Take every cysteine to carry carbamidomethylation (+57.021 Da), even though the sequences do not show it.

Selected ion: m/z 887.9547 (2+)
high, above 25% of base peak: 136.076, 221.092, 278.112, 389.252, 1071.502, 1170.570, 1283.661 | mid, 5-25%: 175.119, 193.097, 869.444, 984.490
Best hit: GYGLTLVSDAFFDTLR
Confidence: very high
Modified residues: none
Elemental formula: C82H123N19O25
Precursor error: +0.6 ppm
Order not shown by the fragments: G1-Y2, L4-T5, A10-D13, T14-L15
Marked peaks: 175.119: y1, 389.252: y3, 869.444: y7, 984.490: y8, 1071.502: y9, 1170.570: y10, 1283.661: y11, 221.092: b2, 278.112: b3, 193.097: a2, 136.076: immonium Y

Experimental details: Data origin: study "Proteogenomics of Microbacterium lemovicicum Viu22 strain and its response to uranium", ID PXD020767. Taxon: Microbacterium sp. LEw-1055. Cleavage enzyme: trypsin. Run on Q Exactive HF.